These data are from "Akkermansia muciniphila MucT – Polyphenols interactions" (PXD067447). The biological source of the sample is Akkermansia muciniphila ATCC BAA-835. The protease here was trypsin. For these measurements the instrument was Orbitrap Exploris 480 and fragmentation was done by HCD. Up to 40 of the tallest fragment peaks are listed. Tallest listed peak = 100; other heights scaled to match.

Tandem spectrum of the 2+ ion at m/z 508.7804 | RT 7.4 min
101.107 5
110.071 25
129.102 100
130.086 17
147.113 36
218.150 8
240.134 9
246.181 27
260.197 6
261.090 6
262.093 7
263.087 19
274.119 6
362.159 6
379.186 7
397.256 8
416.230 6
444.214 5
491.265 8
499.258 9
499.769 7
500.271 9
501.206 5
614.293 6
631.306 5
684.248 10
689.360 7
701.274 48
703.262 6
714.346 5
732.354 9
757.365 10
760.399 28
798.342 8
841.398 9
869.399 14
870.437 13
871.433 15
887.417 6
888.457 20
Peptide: KQAYEHLK (prob. 0.99)
Formula: C46H73N13O13
Precursor mass error: +1.1 ppm
Bonds covered: 7 of 7
Organism: Akkermansia muciniphila
Residues whose order the peaks leave open: none
Peak annotations:
a1	101.107
imm(H)	110.071
y1-18	129.102
y1-17	130.086
y1	147.113
b2-17	240.134
y2	260.197
b6^2	379.186
y3	397.256
b4	491.265
prec-18^2	499.769
prec-17^2	500.271
internal-AYEH	501.206
y5	689.360
b6	757.365
y6	760.399
b7	870.437
y7-17	871.433
y7	888.457